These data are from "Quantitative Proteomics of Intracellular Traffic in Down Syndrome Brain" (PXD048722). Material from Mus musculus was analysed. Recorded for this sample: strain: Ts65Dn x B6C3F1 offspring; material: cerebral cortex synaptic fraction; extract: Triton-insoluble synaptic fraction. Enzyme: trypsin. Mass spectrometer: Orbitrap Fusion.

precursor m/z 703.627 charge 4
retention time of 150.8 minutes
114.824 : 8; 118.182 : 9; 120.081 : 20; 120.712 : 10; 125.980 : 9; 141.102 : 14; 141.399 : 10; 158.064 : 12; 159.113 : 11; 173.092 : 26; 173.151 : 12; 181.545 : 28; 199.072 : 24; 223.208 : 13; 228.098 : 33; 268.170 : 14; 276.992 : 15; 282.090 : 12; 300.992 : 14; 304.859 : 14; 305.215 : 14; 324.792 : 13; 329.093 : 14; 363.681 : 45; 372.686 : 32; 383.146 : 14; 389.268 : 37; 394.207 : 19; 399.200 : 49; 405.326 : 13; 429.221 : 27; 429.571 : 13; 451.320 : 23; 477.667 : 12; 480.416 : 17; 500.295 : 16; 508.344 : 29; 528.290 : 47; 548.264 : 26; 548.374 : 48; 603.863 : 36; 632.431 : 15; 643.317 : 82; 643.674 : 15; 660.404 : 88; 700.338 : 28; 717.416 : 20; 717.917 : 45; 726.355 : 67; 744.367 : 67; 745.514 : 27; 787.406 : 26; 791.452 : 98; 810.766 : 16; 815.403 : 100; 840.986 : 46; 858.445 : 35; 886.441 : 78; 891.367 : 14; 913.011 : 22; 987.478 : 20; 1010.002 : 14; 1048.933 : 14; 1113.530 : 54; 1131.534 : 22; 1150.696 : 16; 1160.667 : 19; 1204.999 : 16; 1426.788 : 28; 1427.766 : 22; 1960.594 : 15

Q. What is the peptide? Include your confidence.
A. RGTGGVDTAATGSVFDISNLDRLGK[+304.2071]
Confidence: almost certain, 99%

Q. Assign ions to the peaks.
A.
451.320  y1 +K[+304.2071]
508.344  y2 +G
389.268  y4²⁺ +RL
603.863  y8²⁺
660.404  y9²⁺ +I
717.917  y10²⁺ +D
791.452  y11²⁺ +F
840.986  y12²⁺ +V
913.011  y14²⁺ +GS
429.221  b5
528.290  b6 +V
643.317  b7 +D
744.367  b8 +T
372.686  b8²⁺
815.403  b9 +A
886.441  b10 +A
1131.534  b13 +TGS
726.355  b8-H2O
363.681  b8-H2O²⁺
399.200  b9-H2O²⁺
1113.530  b13-H2O
500.295  a6
787.406  a9
858.445  a10
173.092  internal-TA
120.081  imm. F
305.215  intact tag

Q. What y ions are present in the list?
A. y1, y2, y4, y8, y9, y10, y11, y12 and y14.

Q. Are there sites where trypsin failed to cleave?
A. missed=2; after R1 and R22.

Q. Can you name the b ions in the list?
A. b5, b6, b7, b8, b9, b10 and b13.